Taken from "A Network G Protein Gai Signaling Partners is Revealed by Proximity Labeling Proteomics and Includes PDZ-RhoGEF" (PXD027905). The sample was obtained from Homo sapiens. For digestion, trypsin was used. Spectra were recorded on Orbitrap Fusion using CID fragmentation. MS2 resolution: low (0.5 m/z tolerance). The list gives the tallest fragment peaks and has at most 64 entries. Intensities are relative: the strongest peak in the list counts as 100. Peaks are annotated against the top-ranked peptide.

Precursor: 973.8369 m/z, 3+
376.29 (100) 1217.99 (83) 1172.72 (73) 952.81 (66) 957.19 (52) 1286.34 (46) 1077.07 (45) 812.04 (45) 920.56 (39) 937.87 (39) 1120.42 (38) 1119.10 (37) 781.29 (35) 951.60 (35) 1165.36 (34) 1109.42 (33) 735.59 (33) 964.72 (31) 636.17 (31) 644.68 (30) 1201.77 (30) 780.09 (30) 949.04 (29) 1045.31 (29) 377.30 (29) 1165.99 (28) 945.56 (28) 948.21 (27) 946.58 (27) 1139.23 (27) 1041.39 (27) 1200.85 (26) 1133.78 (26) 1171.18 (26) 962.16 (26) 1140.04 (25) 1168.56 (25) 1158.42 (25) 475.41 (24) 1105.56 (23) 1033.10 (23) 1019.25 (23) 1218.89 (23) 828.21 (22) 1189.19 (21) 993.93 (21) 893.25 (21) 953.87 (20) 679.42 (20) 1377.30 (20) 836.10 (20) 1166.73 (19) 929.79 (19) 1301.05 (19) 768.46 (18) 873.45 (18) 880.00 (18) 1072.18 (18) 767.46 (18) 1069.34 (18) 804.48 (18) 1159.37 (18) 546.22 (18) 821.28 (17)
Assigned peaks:
ion	m/z
y6	636.17
y7	767.46
b6	768.46
b16²⁺	920.56
y9	951.60
y19²⁺	1033.10
b21²⁺	1171.18
b23²⁺ or y25-H2O²⁺	1301.05
Likeliest peptide: [TMT6plex]-APGTVLSQEEVEGELAELAMGFLGSR
ID confidence: weak, 60%